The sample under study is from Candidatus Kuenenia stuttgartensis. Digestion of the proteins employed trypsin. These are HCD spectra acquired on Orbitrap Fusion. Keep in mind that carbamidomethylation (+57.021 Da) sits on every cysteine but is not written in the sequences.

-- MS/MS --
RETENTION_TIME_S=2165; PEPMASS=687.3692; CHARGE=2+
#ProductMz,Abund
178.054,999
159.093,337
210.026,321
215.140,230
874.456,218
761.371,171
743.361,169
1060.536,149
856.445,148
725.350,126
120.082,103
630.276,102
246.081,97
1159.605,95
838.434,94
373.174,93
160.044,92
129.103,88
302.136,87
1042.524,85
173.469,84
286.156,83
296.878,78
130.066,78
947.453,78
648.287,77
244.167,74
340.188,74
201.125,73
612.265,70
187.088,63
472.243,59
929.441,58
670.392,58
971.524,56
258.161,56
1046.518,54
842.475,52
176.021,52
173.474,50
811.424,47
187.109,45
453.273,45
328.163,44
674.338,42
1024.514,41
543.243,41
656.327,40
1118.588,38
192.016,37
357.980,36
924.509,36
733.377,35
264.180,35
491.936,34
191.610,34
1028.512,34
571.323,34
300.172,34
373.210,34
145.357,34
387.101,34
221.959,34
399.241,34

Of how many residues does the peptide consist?
Number of residues: 13.

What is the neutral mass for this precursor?
Take the m/z, subtract 1.00728, multiply what remains by 2, and you get 1372.724 Da.

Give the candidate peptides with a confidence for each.
1. ISSTDGSLIWVVP (0.99)

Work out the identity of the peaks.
[(159.09, "Imm-W"), (201.13, "b2+"), (215.14, "y2+"), (373.17, "int DGSL"), (399.24, "int IWV"), (543.24, "b6-H2O+"), (630.28, "b7-H2O+"), (648.29, "b7+"), (733.38, "a8+"), (743.36, "b8-H2O+"), (761.37, "b8+"), (856.45, "b9-H2O+"), (874.46, "b9+"), (1042.52, "b10-H2O+"), (1060.54, "b10+"), (1159.61, "b11+")]

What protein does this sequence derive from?
S-layer protein (KsCSTR_09970, A0A6G7GLF5, Kuenenia stuttgartiensis), residues 590 to 602.